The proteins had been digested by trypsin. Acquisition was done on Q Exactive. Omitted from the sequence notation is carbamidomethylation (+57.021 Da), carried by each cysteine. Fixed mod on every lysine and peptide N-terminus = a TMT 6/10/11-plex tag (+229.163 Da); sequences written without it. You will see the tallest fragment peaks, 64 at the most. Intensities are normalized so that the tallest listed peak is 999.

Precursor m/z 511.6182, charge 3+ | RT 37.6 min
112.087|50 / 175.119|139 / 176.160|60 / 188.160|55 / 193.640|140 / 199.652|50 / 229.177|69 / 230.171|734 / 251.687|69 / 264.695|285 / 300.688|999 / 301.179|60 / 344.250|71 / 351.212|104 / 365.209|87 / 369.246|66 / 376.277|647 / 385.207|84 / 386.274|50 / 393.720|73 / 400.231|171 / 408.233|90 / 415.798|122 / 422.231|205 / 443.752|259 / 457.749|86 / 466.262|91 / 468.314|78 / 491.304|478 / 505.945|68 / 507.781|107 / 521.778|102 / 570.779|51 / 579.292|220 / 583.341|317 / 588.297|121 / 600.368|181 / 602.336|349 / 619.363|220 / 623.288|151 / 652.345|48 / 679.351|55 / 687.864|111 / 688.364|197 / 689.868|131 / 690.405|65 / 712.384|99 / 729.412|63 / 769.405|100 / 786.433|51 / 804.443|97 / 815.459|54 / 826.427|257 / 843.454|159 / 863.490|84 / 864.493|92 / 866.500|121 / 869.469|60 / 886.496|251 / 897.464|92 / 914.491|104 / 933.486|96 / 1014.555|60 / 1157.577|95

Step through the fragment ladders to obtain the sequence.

At charge 3+, a precursor m/z of 511.6182 gives a neutral mass of 1531.833 Da.

The y series goes from the C-terminus, and its starting value is water plus a proton (19.018):
y1 376.277: +357.259 = K(+229.16)
y2 491.304: +115.027 = D
y3 619.363: +128.059 = Q
y4 690.405: +71.042 = A
y ion 804.443: +114.038 = a mass that would fit N, or G + G
y ion 933.486: +129.043 = E
Last y -> MH+ (whole peptide): 599.35 = a stretch that the mass alone does not identify

From the N-terminus, the b series, with one proton (1.007) as its origin:
b1 386.274: +385.267 = R with the terminal +229.16
b3 600.368: +214.094 = maybe D + V; order not shown
b4 729.412: +129.044 = E
b5 786.433: +57.021 = G
b6 843.454: +57.021 = G
b7 914.491: +71.037 = A
b9 1157.577: +243.086 = maybe D + Q, or E + N, or G + W; order not shown
How far from the last b ion to MH+ minus water? 357.25 = K(+229.16)

Result: R<gap 214.094>EGGAQDK, incomplete where a mass is shown.

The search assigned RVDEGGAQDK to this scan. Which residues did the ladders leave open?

VD weighs 214.095, for the gap of 214.094.
Its calculated mass is 1531.836 Da, and the precursor gives 1531.833.

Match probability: 0.99
Interpreted peaks: 376.277 = y1+, 491.304 = y2+, 619.363 = y3+, 690.405 = y4+, 804.443 = y6+, 933.486 = y7+, 386.274 = b1+, 193.640 = b1++, 600.368 = b3+, 300.688 = b3++, 729.412 = b4+, 365.209 = b4++, 786.433 = b5+, 393.720 = b5++, 843.454 = b6+, 422.231 = b6++, 914.491 = b7+, 457.749 = b7++, 521.778 = b8++, 1157.577 = b9+, 579.292 = b9++, 602.336 = y3-NH3+, 301.179 = y3-H2O++, 468.314 = b2-NH3+, 583.341 = b3-NH3+, 712.384 = b4-NH3+, 769.405 = b5-NH3+, 385.207 = b5-NH3++, 826.427 = b6-NH3+, 897.464 = b7-NH3+, 570.779 = b9-NH3++, 815.459 = a6+, 886.496 = a7+, 505.945 = parent-NH3+++, 112.087 = Imm-R-NH3, 230.171 = tag ion